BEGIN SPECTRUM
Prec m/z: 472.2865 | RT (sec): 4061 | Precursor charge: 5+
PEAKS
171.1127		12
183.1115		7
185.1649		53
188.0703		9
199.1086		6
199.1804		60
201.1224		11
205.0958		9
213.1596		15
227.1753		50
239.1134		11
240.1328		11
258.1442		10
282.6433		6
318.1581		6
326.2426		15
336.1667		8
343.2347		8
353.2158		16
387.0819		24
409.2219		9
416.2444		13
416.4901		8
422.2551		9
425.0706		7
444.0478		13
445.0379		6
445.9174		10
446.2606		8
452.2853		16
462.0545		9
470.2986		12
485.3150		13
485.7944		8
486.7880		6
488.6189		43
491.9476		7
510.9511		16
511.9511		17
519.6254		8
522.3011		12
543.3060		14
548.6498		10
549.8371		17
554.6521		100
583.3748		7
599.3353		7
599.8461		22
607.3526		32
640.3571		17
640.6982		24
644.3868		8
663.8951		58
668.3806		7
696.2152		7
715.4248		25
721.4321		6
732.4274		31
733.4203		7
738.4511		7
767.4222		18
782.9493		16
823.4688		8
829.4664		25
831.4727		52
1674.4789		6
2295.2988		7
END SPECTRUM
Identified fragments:
- 485.3150: y9++
- 549.8371: y10++ +E
- 607.3526: y11++ +D
- 663.8951: y12++ +L
- 732.4274: y13++ +H
- 488.6189: y13+++
- 782.9493: y14++ +T
- 522.3011: y14+++
- 831.4727: y15++ +P
- 554.6521: y15+++
- 640.3571: y18+++ +SGI
- 227.1753: b2 +LL
- 326.2426: b3 +V
- 583.3748: b6 +ISG
- 829.4664: b16++
- 199.1804: a2
- 171.1127: int. GI
- 183.1115: int. IS-H2O
- 185.1649: int. LV-CO
- 199.1086: int. PT
- 201.1224: int. IS
- 213.1596: int. LV
- 239.1134: int. TH
- 240.1328: int. ISG-H2O
- 258.1442: int. ISG
- 318.1581: int. PTH-H2O
- 336.1667: int. PTH
Peptide: LLVISGIPTHLDEAVVRGAIRK
Probability correct: 99%
Other possibilities: -
Error: +0.3 ppm
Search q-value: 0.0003
Protein: HECT domain E3 ubiquitin protein ligase 4 (Hectd4, E9Q2E4)
Location: 3399-3420
Species: Mus musculus

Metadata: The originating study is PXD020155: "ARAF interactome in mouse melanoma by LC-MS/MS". The sample was prepared from Mus musculus. Sample details: strain: NRAS-mutated mouse melanoma cells; material: cultured melanoma cells; medium: HAM F-12 with 10% fetal bovine serum; extract: anti-ARAF immunoprecipitation, on-bead tryptic digest. Digested with trypsin. Setup: Q Exactive HF-X, HCD.